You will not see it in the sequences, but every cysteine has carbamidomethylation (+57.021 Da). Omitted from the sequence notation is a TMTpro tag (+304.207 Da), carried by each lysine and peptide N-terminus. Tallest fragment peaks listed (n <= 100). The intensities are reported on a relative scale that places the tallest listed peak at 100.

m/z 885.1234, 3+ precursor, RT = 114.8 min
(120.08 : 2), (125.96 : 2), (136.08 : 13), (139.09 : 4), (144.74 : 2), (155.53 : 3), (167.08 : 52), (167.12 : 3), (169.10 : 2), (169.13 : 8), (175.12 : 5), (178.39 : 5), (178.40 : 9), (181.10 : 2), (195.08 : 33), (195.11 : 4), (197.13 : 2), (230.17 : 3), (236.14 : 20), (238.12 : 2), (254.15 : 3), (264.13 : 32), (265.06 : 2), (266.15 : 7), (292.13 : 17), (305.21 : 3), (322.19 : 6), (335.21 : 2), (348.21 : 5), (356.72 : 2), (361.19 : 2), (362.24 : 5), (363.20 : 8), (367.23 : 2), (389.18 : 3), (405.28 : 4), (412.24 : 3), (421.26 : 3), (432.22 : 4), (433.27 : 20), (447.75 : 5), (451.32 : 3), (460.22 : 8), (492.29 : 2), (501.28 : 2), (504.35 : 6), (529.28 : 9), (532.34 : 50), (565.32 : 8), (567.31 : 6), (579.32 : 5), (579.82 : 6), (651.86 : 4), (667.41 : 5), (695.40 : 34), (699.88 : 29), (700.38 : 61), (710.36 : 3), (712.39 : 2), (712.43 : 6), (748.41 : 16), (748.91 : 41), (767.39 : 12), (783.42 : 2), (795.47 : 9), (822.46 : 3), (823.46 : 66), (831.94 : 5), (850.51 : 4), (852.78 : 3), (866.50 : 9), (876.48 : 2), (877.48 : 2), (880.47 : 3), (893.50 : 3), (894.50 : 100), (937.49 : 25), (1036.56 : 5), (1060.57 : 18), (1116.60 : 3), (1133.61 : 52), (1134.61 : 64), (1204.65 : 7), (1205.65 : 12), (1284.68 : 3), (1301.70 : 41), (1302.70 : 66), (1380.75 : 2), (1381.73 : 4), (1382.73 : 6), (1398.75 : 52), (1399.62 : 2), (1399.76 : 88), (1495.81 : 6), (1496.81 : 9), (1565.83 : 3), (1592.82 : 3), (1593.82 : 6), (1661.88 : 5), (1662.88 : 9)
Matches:
- GAVYQAPS(ph)PPPAPVGLGSMAVFR 99%
Mods: phosphorylation on S8 | Chemical formula: C112[13C]7H187N28[15N]2O34PS | Precursor error: +0.9 ppm | Matched intensity: 69% | Bonds covered: 20 of 22 | Precursor neutral mass: 2652.348 Da
Explained peaks:
* 120.08 = immonium F
* 136.08 = immonium Y
* 167.12 = int PP-CO
* 169.10 = int AP
* 169.13 = int PV-CO
* 175.12 = y1
* 195.11 = int PP
* 197.13 = int PV
* 254.15 = int PVG
* 264.13 = int YQ-CO
* 265.06 = int PS(ph)
* 266.15 = int PPA
* 292.13 = int YQ
* 305.21 = intact tag
* 322.19 = y2
* 362.24 = b1
* 363.20 = int PPPA
* 367.23 = int PVGL
* 389.18 = int LGSM
* 405.28 = a2
* 421.26 = y3
* 432.22 = y8-NH3^2+
* 433.27 = b2
* 460.22 = int YQAP
* 492.29 = y4
* 504.35 = a3
* 532.34 = b3
* 567.31 = y11^2+
* 667.41 = a4
* 695.40 = b4
* 699.88 = y14^2+
* 710.36 = y6
* 748.41 = y15^2+
* 767.39 = y7
* 795.47 = a5
* 823.46 = b5
* 866.50 = a6
* 876.48 = b6-H2O
* 877.48 = b6-NH3
* 880.47 = y8
* 894.50 = b6
* 937.49 = y9
* 1036.56 = y10
* 1060.57 = b8-H3PO4
* 1133.61 = y11
* 1134.61 = y11 13C
* 1204.65 = y12
* 1284.68 = y13-NH3
* 1301.70 = y13
* 1380.75 = y14-H2O
* 1381.73 = y14-NH3
* 1382.73 = y14-NH3 13C
* 1398.75 = y14
* 1399.76 = y14 13C
* 1495.81 = y15
* 1496.81 = y15 13C
* 1661.88 = y17-H3PO4
* 1662.88 = y17-H3PO4 13C

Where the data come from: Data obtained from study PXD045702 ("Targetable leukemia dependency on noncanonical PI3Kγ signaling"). The sample analysed here came from Homo sapiens. The sample: extract: phosphopeptide enrichment (Fe-NTA). The protease here was trypsin. The instrument was Orbitrap Fusion Lumos, and the fragmentation method was HCD.